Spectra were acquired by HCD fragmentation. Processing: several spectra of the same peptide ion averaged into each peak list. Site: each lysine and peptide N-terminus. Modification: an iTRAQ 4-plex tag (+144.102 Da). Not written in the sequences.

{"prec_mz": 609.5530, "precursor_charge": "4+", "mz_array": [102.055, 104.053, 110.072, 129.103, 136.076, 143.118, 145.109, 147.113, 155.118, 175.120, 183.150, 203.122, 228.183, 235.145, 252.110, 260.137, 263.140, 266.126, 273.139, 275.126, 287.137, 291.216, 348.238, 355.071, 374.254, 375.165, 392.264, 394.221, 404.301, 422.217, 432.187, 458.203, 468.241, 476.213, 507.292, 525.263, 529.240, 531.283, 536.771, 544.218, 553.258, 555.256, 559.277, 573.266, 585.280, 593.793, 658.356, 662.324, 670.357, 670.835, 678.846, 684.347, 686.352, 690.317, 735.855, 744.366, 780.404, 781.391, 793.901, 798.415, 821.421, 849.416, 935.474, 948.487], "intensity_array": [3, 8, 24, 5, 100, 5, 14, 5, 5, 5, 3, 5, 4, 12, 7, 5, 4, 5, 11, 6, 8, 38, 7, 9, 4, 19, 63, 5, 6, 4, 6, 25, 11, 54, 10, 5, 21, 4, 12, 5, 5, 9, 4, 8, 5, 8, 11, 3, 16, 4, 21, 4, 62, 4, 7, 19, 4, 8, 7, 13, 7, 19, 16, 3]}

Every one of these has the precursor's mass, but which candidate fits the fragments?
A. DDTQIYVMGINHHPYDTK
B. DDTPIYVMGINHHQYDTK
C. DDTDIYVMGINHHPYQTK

B
b and y ions with a match: 7 for A, 19 for B and 5 for C.

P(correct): 99%
Interpreted peaks: 291.216 is y1; 392.264 is y2; 507.292 is y3; 670.357 is y4; 798.415 is y5; 935.474 is y6; 468.241 is y6++; 536.771 is y7++; 593.793 is y8++; 678.846 is y10++; 744.366 is y11++; 793.901 is y12++; 260.137 is b1; 375.165 is b2; 476.213 is b3; 573.266 is b4; 686.352 is b5; 849.416 is b6; 948.487 is b7; 374.254 is y2-H2O; 780.404 is y5-H2O; 781.391 is y5-NH3; 585.280 is y8-NH3++; 735.855 is y11-NH3++; 458.203 is b3-H2O; 555.256 is b4-H2O; 658.356 is a5; 821.421 is a6; 235.145 is YV-CO internal; 252.110 is NH internal; 263.140 is YV internal; 266.126 is HQ internal; 275.126 is HH internal; 422.217 is GINH internal; 544.218 is HQYD internal; 104.053 is immonium M; 110.072 is immonium H; 136.076 is immonium Y; 145.109 is tag ion